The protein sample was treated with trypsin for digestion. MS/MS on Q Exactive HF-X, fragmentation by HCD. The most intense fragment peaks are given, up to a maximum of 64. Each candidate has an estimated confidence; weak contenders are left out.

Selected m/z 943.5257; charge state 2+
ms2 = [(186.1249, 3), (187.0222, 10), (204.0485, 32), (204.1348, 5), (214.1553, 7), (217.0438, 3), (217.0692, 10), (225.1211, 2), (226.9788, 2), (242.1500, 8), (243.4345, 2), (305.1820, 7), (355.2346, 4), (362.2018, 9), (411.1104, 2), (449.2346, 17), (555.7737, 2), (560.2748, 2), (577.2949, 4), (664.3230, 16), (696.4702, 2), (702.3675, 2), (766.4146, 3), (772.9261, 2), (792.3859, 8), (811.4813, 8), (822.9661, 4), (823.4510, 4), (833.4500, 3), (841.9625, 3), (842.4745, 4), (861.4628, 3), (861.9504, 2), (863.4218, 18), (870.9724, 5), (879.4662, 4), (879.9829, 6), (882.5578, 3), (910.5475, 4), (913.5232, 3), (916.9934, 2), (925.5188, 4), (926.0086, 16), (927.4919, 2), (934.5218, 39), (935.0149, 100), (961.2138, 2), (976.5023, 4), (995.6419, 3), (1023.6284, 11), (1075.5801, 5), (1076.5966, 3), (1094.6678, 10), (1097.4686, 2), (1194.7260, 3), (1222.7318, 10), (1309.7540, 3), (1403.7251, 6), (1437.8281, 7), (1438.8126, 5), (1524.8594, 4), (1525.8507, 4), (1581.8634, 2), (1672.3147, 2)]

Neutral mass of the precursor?
1885.037 Da, which is the difference m/z − 1.00728 multiplied by 2.

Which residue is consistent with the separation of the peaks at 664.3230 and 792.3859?
A gap of 128.0629 fits glutamine (Q), residue mass 128.0586.

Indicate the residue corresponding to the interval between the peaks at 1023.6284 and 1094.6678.
The peaks are 71.0394 apart, matching alanine (A) with residue mass 71.0371.

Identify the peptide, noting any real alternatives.
1) QIIKGRDVIAQSQSGTGK 98%

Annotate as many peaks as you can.
- y2, 204.1348
- y3, 305.1820
- y4, 362.2018
- y5, 449.2346
- y6, 577.2949
- y7, 664.3230
- y8, 792.3859
- y9, 863.4218
- y10, 976.5023
- y11, 1075.5801
- y14, 1403.7251
- y14(2+), 702.3675
- y15(2+), 766.4146
- y16(2+), 822.9661
- b2, 242.1500
- b3, 355.2346
- b7, 811.4813
- b8, 910.5475
- b9, 1023.6284
- b10, 1094.6678
- b11, 1222.7318
- b12, 1309.7540
- b13, 1437.8281
- b14, 1524.8594
- b15, 1581.8634
- b16(2+), 841.9625
- y2-18, 186.1249
- y6-17, 560.2748
- y17-17(2+), 870.9724
- b2-17, 225.1211
- b16-17(2+), 833.4500
- b17-18(2+), 861.4628
- b17-17(2+), 861.9504
- a2, 214.1553
- a8, 882.5578
- a9, 995.6419
- a11, 1194.7260
- prec-18(2+), 934.5218
- prec-17(2+), 935.0149
- b14 isotope, 1525.8507